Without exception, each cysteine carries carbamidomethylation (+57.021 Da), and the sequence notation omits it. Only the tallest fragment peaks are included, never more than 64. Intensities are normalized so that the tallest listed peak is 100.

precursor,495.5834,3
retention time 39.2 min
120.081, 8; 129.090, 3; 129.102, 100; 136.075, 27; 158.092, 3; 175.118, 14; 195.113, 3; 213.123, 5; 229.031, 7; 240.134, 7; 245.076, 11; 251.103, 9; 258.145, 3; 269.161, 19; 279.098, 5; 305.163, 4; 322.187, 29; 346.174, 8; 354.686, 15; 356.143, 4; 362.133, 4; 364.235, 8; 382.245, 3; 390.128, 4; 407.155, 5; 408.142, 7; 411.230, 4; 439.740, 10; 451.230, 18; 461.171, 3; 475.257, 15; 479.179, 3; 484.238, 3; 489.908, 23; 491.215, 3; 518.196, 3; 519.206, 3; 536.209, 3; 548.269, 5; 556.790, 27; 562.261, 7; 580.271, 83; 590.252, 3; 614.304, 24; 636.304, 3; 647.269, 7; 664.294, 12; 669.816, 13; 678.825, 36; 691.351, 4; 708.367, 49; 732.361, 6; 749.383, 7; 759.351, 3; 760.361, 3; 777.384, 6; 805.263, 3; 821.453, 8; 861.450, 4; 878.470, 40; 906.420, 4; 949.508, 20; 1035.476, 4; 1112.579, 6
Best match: KEDYAGLKEEFR, probability 0.99
Chemical formula: C66H101N17O22
Monoisotopic mass: 1483.7307 Da
Matched intensity: 76%
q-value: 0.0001
Taxon: Homo sapiens
Peak annotations:
mz,ion
120.081,imm. F
136.075,imm. Y
158.092,y1-NH3
175.118,y1
240.134,b2-H2O
245.076,int ED
251.103,int DY-CO
258.145,b2
279.098,int DY
305.163,y2-NH3
322.187,y2
346.174,y5-NH3^2+
354.686,y5^2+
356.143,b3-NH3
390.128,int EDY-H2O
407.155,int DYAG
408.142,int EDY
411.230,y6^2+
439.740,y7^2+
451.230,y3
475.257,y8^2+
479.179,int EDYA
489.908,precursor-NH3^3+
519.206,b4-NH3
548.269,y9-NH3^2+
556.790,y9^2+
562.261,y4-H2O
580.271,y4
590.252,b5-NH3
614.304,y10^2+
647.269,b6-NH3
664.294,b6
669.816,y11-H2O^2+
678.825,y11^2+
708.367,y5
749.383,a7
760.361,b7-NH3
777.384,b7
821.453,y6
861.450,y7-NH3
878.470,y7
949.508,y8
1112.579,y9

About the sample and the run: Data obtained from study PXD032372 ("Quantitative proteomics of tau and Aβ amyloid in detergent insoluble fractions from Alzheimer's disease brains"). Sample organism: Homo sapiens. The sample: material: frontal cortex; clinical group: Alzheimer's disease. The protease here was Lys-N. For these measurements the instrument was Orbitrap Eclipse and fragmentation was done by HCD.